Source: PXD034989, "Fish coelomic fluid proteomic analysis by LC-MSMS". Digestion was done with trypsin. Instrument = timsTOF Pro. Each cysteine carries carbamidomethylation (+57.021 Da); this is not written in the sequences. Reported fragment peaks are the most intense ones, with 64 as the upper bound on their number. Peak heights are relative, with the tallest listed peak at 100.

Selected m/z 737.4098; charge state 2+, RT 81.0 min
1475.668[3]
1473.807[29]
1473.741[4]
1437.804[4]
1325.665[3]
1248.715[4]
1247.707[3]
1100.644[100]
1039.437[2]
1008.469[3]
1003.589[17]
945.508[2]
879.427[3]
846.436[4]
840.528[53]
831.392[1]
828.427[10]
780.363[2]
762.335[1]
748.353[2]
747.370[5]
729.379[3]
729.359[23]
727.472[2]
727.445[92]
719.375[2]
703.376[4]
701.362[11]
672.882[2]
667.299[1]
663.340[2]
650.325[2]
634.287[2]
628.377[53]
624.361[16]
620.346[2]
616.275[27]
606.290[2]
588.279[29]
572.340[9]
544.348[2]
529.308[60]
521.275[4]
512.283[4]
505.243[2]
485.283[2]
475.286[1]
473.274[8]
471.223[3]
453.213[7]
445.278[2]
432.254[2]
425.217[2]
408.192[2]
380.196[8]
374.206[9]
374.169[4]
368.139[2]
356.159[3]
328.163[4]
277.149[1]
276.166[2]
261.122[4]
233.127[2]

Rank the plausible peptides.
EPFPYIVVPGVTR
Posterior probability: 0.99

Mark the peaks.
  233.127 internal PY-CO
  261.122 internal PY
  276.166 y2
  356.159 b3-H2O
  374.169 b3
  374.206 internal PYI
  408.192 internal FPY
  432.254 y4
  453.213 b4-H2O
  471.223 b4
  473.274 internal PYIV
  505.243 internal PFPY
  512.283 y5-NH3
  521.275 internal FPYI
  529.308 y5
  572.340 internal PYIVV
  606.290 a5
  616.275 b5-H2O
  624.361 y11++
  628.377 y6
  634.287 b5
  672.882 y12++
  719.375 a6
  727.445 y7
  729.359 b6-H2O
  747.370 b6
  828.427 b7-H2O
  840.528 y8
  846.436 b7
  945.508 b8
  1003.589 y9
  1100.644 y10
  1247.707 y11
  1248.715 y11 M+1
  1473.807 precursor

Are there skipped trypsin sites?
None were missed.

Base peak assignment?
The ion observed at m/z 1100.644 is y10. It represents the last 10 residues (PYIVVPGVTR), charge 1+.

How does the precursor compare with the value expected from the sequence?
m/z (calc) = 737.4087; error = +1.6 ppm.